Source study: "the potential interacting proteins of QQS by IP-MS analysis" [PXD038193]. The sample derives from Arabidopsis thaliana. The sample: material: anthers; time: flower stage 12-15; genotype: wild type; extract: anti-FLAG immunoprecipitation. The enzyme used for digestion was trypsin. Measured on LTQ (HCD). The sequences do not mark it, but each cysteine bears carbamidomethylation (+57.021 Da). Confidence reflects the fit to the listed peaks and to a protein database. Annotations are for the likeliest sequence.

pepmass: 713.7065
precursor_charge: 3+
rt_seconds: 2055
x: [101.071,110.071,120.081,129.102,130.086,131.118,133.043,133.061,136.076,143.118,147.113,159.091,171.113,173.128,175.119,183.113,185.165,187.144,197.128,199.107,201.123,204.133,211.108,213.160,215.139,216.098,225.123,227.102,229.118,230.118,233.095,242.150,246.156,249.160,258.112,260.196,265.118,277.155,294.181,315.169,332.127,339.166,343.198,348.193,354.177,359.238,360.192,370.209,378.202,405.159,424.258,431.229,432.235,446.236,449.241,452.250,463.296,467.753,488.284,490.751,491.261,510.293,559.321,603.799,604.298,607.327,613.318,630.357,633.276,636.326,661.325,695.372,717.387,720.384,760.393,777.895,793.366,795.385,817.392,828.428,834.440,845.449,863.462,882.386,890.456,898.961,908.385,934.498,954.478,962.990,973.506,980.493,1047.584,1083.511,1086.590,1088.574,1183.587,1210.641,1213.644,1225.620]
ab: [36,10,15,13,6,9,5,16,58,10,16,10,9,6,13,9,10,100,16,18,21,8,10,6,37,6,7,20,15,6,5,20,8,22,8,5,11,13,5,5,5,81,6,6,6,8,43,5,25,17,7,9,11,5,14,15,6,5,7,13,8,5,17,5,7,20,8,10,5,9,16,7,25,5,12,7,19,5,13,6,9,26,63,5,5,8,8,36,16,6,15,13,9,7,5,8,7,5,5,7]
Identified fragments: 147.11 [y1 +K]; 204.13 [y2 +G]; 446.24 [y4 +NQ]; 661.33 [y6 +SQ]; 760.39 [y7 +V]; 1088.57 [y10 +SQI]; 1225.62 [y11 +H]; 613.32 [y11(2+)]; 720.38 [y13(2+) +TI]; 777.90 [y14(2+) +D]; 834.44 [y15(2+) +L]; 898.96 [y16(2+) +E]; 962.99 [y17(2+) +Q]; 215.14 [b2 +TL]; 343.20 [b3 +Q]; 129.10 [y1-H2O]; 130.09 [y1-NH3]; 315.17 [y3-NH3]; 890.46 [y16-NH3(2+)]; 954.48 [y17-NH3(2+)]; 197.13 [b2-H2O]; 187.14 [a2]; 101.07 [imm(Q)]; 110.07 [imm(H)]
Proposed peptide: TLQELDTIHSQIVSQNQGK (confidence 99%)
PTMs: none; Formula: C90H151N27O33; Theoretical neutral mass: 2138.0968 Da; Cleavages seen: 12 of 18; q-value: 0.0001; Measured neutral mass: 2138.098 Da